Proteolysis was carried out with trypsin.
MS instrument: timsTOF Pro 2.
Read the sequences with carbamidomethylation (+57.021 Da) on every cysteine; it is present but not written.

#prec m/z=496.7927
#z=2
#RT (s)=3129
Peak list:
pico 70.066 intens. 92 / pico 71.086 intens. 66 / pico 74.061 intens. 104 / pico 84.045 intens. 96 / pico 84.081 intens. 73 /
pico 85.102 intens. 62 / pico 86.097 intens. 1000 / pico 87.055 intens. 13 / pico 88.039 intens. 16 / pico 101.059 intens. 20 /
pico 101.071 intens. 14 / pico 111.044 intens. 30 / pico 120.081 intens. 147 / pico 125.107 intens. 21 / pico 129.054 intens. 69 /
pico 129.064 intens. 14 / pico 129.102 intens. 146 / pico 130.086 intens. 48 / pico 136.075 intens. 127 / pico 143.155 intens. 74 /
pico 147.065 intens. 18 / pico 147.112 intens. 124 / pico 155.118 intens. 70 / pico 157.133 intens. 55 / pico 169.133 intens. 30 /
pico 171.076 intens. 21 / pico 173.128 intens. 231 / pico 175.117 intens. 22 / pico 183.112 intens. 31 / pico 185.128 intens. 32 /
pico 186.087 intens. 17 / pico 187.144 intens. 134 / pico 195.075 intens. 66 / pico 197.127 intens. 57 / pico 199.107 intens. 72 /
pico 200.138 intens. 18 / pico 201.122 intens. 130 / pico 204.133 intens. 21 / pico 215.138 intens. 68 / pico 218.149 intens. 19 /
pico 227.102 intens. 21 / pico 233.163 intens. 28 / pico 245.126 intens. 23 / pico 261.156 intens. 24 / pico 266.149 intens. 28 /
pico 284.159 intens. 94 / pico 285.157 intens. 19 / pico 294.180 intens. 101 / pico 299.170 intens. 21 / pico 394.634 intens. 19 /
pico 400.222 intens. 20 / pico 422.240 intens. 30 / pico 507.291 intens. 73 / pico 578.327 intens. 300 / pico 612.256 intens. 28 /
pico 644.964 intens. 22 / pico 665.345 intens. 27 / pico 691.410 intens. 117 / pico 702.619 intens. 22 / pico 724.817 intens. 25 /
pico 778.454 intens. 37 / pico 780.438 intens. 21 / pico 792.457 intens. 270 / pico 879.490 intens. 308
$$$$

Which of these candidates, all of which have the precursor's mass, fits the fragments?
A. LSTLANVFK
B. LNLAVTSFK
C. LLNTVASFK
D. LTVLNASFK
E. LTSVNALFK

Candidate A: LSTLANVFK. The b and y ion matches total 8 for A, 3 for B, 3 for C, 5 for D and 6 for E.

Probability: 99%
Assignments: [(86.097, "L/I immonium"), (879.490, "y8"), (578.327, "y5"), (792.457, "y7"), (173.128, "a2"), (120.081, "F immonium"), (129.102, "y1-18"), (187.144, "internal TL-28"), (201.122, "b2"), (147.112, "y1"), (691.410, "y6"), (74.061, "T immonium"), (294.180, "y2"), (284.159, "b3-18"), (507.291, "y4"), (84.081, "K-17 immonium"), (215.138, "internal TL"), (197.127, "internal TL-18"), (157.133, "internal LA-28"), (130.086, "y1-17"), (185.128, "internal LA"), (183.112, "b2-18"), (299.170, "internal LAN"), (285.157, "internal ANV"), (186.087, "internal AN"), (87.055, "N immonium")]